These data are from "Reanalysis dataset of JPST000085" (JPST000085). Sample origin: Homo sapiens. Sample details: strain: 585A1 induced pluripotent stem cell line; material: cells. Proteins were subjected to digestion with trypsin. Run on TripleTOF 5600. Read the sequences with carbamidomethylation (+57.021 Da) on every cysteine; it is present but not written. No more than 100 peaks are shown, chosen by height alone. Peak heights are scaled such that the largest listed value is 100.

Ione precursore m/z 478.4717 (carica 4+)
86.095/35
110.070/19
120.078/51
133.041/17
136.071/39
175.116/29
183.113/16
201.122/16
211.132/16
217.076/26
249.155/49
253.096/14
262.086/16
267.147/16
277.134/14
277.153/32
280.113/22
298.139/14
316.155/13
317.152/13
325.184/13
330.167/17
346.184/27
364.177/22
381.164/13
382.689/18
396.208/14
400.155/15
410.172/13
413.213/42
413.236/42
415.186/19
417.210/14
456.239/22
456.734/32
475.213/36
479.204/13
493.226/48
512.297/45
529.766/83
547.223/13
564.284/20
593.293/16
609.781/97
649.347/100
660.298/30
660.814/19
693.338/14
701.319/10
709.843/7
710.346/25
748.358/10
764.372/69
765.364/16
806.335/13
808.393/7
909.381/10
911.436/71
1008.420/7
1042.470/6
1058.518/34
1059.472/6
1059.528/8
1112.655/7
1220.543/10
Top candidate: IYSEVTCFFDHVTHR 0.99
Modified residues: only the fixed ones; Molecular formula: C86H123N23O25S; Calculated monoisotopic mass: 1909.8781 Da; Precursor mass error: -10.7 ppm; Share of listed intensity explained: 62%; Cleavages seen: 10 of 14; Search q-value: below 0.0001; Protein: Alpha-mannosidase 2 (MAN2A1, Q16706); Position in protein: 834-848; Neutral mass: 1909.858 Da
Fragment matches:
86.095  L/I immonium
110.070  H immonium
120.078  F immonium
133.041  C(cam) immonium
175.116  y1
183.113  internal-VT-H2O
201.122  internal-VT
249.155  a2
262.086  internal-TC
277.153  b2
325.184  y5^2
330.167  internal-EVT
382.689  y6^2
410.172  internal-FFD
475.213  b4-H2O
493.226  b4
512.297  y4
529.766  y8^2
547.223  internal-FFDH
609.781  y9^2
649.347  y5
660.298  y10^2
693.338  b6
701.319  y11-NH3^2
709.843  y11^2
764.372  y6
765.364  y12-H2O^2
911.436  y7
1058.518  y8
1059.528  y8 iso1